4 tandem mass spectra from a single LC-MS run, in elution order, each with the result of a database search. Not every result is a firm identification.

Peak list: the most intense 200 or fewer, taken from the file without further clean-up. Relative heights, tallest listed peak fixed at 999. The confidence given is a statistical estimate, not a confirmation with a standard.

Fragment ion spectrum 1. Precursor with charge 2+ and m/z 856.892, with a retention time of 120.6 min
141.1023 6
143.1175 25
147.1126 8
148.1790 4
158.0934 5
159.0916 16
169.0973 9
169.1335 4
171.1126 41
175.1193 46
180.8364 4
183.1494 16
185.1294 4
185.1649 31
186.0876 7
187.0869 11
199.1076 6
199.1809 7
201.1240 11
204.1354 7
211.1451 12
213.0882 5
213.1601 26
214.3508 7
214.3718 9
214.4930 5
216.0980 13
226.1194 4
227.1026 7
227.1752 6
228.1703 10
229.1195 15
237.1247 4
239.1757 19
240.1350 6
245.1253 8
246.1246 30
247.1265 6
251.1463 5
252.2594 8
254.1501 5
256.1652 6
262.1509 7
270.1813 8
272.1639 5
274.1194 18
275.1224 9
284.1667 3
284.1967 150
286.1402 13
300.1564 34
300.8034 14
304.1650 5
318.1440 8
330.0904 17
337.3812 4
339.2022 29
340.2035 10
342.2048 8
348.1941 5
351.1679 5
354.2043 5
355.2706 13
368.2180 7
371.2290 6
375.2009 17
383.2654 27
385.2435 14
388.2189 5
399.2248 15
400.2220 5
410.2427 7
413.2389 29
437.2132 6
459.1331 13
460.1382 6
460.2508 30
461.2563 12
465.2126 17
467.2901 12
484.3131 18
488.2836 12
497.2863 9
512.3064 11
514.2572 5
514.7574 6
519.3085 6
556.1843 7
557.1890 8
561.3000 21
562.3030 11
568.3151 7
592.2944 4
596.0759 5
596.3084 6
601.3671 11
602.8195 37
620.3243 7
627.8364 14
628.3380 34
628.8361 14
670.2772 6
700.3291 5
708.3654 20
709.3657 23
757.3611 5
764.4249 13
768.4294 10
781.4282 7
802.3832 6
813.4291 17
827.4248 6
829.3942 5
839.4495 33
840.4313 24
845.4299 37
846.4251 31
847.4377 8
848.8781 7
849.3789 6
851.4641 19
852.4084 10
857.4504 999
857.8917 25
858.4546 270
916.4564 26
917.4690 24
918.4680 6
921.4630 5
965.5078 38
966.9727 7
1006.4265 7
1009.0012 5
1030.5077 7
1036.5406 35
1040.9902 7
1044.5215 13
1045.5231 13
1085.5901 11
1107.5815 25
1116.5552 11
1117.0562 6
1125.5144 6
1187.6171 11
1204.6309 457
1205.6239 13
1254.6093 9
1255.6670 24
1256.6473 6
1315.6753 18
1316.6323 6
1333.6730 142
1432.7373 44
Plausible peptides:
1. C[Pyro-carbamidomethyl]WEPLQAHFTPTSR: 40%
Labelled peaks: y1 (175.1193) | y2 (262.1509) | y4 (460.2508) | y5 (561.3000) | y6 (708.3654) | y7 (845.4299) | y8 (916.4564) | y9 (1044.5215) | y11²⁺ (627.8364) | b2 (330.0904) | b3 (459.1331) | b4 (556.1843) | y1-NH3 (158.0934) | y2-NH3 (245.1253) | y7-H2O (827.4248) | y9-NH3²⁺ (514.2572) | immonium W (159.0916) | b3 13C (460.1382) | y4 13C (461.2563) | y9-NH3²⁺ 13C (514.7574) | y5 13C (562.3030) | y9 13C (1045.5231)

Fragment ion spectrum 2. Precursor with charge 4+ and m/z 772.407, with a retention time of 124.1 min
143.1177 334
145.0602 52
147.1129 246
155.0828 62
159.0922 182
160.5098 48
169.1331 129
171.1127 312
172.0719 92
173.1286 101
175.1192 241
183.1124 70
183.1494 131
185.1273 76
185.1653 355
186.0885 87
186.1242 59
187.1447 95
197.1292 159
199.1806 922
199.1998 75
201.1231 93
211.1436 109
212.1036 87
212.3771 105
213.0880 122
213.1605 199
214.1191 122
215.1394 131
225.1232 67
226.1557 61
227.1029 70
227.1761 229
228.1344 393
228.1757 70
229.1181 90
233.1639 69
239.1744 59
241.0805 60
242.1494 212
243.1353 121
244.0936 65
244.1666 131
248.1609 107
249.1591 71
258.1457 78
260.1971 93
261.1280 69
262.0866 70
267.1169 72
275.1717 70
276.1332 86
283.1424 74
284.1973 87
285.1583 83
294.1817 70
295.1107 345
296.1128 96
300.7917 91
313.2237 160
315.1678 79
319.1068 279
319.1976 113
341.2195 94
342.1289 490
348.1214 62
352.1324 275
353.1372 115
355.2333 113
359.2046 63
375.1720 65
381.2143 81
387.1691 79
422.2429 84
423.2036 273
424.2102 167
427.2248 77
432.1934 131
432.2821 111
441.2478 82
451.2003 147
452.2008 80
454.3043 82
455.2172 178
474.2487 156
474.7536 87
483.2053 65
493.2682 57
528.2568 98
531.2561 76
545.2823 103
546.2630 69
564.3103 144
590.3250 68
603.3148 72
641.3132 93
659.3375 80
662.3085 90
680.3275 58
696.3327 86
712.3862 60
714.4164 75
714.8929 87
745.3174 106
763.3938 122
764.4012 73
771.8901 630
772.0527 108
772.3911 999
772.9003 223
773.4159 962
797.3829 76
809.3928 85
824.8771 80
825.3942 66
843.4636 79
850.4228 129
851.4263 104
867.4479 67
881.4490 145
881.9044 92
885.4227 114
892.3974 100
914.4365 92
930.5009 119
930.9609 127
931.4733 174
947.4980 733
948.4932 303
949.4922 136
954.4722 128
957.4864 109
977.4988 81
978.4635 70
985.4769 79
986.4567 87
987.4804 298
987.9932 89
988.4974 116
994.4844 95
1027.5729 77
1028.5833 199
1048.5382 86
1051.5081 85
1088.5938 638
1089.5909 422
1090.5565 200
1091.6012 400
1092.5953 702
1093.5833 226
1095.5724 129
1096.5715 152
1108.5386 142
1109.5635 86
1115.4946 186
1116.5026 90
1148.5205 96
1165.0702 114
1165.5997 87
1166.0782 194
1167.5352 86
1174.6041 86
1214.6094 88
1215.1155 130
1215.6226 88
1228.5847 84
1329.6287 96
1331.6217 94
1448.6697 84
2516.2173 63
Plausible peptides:
1. LLGNM[Oxidation]IVIMMGHHLGKEFTPSAQAAFQK via the M+1 peak: 85%
Labelled peaks: y1 (147.1129) | y2 (275.1717) | y3 (422.2429) | y4 (493.2682) | y5 (564.3103) | y9 (947.4980) | y9²⁺ (474.2487) | y10 (1048.5382) | y18²⁺ (977.4988) | y20²⁺ (1108.5386) | y21²⁺ (1165.0702) | y22²⁺ (1214.6094) | b2 (227.1761) | b3 (284.1973) | b5 (545.2823) | y2-NH3 (258.1457) | b4-NH3 (381.2143) | b5-NH3 (528.2568) | b20-H2O²⁺ (1109.5635) | a2 (199.1806) | y9²⁺ 13C (474.7536) | y9 13C (948.4932) | y9 13C2 (949.4922) | y22²⁺ 13C (1215.1155) | y22²⁺ 13C2 (1215.6226)

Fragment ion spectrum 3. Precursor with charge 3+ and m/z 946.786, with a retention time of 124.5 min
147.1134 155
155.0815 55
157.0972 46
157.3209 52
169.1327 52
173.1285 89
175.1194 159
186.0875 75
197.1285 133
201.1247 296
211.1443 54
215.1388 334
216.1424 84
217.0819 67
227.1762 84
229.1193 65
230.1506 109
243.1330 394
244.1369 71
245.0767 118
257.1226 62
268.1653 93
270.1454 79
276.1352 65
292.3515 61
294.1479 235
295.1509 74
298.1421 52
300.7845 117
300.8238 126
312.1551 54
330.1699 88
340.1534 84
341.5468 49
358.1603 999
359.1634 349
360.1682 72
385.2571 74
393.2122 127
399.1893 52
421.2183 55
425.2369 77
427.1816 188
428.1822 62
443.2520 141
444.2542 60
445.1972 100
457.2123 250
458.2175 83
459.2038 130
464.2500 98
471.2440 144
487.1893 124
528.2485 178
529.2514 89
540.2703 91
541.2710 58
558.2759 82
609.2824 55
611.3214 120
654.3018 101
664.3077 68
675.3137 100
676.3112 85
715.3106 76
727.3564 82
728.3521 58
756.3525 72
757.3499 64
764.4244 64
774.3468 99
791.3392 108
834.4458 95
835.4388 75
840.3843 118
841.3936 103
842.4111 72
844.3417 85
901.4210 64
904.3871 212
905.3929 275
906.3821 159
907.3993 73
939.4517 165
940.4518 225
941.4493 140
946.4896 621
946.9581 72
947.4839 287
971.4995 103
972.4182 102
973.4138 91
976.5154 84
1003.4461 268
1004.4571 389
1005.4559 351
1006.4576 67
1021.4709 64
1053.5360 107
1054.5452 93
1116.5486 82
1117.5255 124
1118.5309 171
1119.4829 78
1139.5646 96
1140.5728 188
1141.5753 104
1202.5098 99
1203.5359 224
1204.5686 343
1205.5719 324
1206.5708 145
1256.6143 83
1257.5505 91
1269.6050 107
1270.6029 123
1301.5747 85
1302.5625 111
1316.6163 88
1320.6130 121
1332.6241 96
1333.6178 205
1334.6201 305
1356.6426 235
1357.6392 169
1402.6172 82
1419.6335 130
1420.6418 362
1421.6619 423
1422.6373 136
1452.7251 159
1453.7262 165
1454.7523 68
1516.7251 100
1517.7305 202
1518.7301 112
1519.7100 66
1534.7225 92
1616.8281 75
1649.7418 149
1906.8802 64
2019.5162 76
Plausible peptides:
1. DSFHLDEQFTVPVAMM[Oxidation]HAQSYPLR via the M+3 peak: 60%
2. DSFHLDEQFTVPVAM[Oxidation]MHAQSYPLR via the M+3 peak: 40%
Labelled peaks for the leading candidate: y1 (175.1194) | y3 (385.2571) | y7 (834.4458) | y8 (971.4995) | y9 (1118.5309) | y11 (1320.6130) | y13 (1516.7251) | b4 (487.1893) | b6 (715.3106) | b6²⁺ (358.1603) | b7 (844.3417) | b8 (972.4182) | b9 (1119.4829) | y9-CH4SO (1054.5452) | y11-CH4SO (1256.6143) | b10-H2O (1202.5098) | b11-H2O (1301.5747) | b11-NH3 (1302.5625) | b8 13C (973.4138) | y13 13C (1517.7305) | y13 13C2 (1518.7301)

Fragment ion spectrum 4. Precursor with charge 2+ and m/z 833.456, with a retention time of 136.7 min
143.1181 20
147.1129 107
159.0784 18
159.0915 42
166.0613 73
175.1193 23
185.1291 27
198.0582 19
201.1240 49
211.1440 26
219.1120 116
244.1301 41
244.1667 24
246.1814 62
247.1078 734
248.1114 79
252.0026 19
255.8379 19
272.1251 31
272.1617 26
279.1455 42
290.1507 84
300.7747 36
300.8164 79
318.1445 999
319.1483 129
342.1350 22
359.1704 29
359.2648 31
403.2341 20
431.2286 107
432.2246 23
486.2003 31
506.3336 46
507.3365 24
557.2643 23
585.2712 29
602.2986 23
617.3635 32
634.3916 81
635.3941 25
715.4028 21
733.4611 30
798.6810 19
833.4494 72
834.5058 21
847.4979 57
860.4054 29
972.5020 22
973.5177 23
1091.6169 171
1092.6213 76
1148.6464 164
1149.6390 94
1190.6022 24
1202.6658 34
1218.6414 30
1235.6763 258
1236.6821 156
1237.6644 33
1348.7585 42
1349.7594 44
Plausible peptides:
1. [Formyl]-AFAISGPFNVQFLVK: 90%
Labelled peaks: y1 (147.1129) | y2 (246.1814) | y3 (359.2648) | y4 (506.3336) | y5 (634.3916) | y6 (733.4611) | y7 (847.4979) | y9 (1091.6169) | y10 (1148.6464) | y11 (1235.6763) | y12 (1348.7585) | b2 (247.1078) | b3 (318.1445) | b4 (431.2286) | y5-NH3 (617.3635) | y11-NH3 (1218.6414) | a2 (219.1120) | a3 (290.1507) | a4 (403.2341) | precursor²⁺ (833.4494) | internal AI (185.1291) | internal IS (201.1240) | internal AIS (272.1617) | internal PFN (359.1704) | b2 13C (248.1114) | b3 13C (319.1483) | y4 13C (507.3365) | y5 13C (635.3941) | y9 13C (1092.6213) | y11 13C (1236.6821) | y12 13C (1349.7594)

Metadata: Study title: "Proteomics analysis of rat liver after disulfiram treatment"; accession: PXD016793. Sample organism: Rattus norvegicus. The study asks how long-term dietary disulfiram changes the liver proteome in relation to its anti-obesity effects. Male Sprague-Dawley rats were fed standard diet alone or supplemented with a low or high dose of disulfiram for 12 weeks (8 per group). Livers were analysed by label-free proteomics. Recorded for this sample: strain: Sprague-Dawley; material: liver; treatment: disulfiram; dose: 100 mg/kg body weight; medium: standard diet; time: 12 weeks. For digestion, trypsin was used. Instrument and fragmentation method: Q Exactive, HCD.